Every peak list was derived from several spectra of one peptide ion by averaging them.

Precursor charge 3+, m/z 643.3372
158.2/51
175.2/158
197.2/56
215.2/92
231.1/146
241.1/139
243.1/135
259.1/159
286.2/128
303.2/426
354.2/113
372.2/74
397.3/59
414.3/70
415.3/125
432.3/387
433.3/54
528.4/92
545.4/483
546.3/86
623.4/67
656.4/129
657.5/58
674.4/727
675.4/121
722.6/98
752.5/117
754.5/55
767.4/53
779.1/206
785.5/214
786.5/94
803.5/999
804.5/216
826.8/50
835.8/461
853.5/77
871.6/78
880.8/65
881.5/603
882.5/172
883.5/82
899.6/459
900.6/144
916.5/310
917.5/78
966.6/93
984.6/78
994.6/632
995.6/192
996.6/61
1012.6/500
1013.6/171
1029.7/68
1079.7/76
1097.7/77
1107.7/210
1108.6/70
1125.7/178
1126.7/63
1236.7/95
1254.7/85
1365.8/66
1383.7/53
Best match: EELLREELLEEIEQR (high, 99%)
Calculated monoisotopic mass: 1926.9898 Da | Backbone bonds with an ion: 11 of 14 | Residues the ladder does not order: R5-E7
Ion assignments: 158.2 (y1-NH3) | 175.2 (y1) | 231.1 (a2) | 241.1 (b2-H2O) | 259.1 (b2) | 286.2 (y2-NH3) | 303.2 (y2) | 354.2 (b3-H2O) | 372.2 (b3) | 414.3 (y3-H2O) | 415.3 (y3-NH3) | 432.3 (y3) | 433.3 (y3 iso1) | 528.4 (y4-NH3) | 545.4 (y4) | 546.3 (y4 iso1) | 623.4 (b5-H2O) | 656.4 (y5-H2O) | 674.4 (y5) | 675.4 (y5 iso1) | 722.6 (y11++) | 752.5 (b6-H2O) | 779.1 (y12++) | 785.5 (y6-H2O) | 786.5 (y6-H2O iso1) | 803.5 (y6) | 804.5 (y6 iso1) | 835.8 (y13++) | 881.5 (b7-H2O) | 882.5 (b7-H2O iso1) | 899.6 (b7) | 900.6 (b7 iso1) | 916.5 (y7) | 917.5 (y7 iso1) | 994.6 (b8-H2O) | 995.6 (b8-H2O iso1) | 1012.6 (b8) | 1013.6 (b8 iso1) | 1029.7 (y8) | 1107.7 (b9-H2O) | 1108.6 (b9-H2O iso1) | 1125.7 (b9) | 1126.7 (b9 iso1) | 1236.7 (b10-H2O) | 1254.7 (b10) | 1365.8 (b11-H2O) | 1383.7 (b11)

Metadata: Derived from Zea mays. Ions fragmented via HCD. Fragments were measured at unit resolution, so match them within 0.5 m/z.